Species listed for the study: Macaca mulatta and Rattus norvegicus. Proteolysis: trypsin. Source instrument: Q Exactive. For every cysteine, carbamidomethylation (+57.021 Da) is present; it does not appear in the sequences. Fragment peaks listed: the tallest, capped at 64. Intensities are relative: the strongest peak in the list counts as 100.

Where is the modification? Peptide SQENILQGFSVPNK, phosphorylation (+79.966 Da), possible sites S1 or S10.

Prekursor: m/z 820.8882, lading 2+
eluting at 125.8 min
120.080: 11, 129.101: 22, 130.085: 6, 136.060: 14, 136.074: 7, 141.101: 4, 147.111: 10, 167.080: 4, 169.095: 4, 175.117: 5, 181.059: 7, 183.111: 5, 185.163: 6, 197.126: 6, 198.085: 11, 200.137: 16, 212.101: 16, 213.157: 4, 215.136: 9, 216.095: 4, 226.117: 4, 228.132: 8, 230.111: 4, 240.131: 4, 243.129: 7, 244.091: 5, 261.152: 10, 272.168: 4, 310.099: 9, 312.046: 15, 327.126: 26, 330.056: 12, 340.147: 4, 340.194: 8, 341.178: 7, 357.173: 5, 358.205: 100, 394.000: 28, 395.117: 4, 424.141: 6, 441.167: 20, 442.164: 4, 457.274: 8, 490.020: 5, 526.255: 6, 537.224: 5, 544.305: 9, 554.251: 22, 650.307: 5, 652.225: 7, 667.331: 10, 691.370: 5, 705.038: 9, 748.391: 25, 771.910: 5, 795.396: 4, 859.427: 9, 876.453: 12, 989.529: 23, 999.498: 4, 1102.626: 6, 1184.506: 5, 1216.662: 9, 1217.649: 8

The signal assigned to y7 at 748.391, y8 at 876.453 and y9 at 989.529 is compatible with S1 and not with S10. It sits on S1: S(ph)QENILQGFSVPNK.

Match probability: 99%
Ion assignments:
120.08,imm. F
129.10,y1-H2O
130.09,y1-NH3
147.11,y1
197.13,int. VP
198.09,b2-H3PO4
200.14,int. NI-CO
212.10,int. PN
216.10,int. EN-CO
228.13,int. NI
244.09,int. EN
261.15,y2
327.13,b3-H3PO4
340.19,y3-H2O
341.18,y3-NH3
357.17,int. ENI
358.21,y3
441.17,b4-H3PO4
457.27,y4
544.31,y5
554.25,b5-H3PO4
652.23,b5
667.33,b6-H3PO4
691.37,y6
748.39,y7
795.40,b7-H3PO4
859.43,y8-NH3
876.45,y8
989.53,y9
1102.63,y10
1184.51,b10
1216.66,y11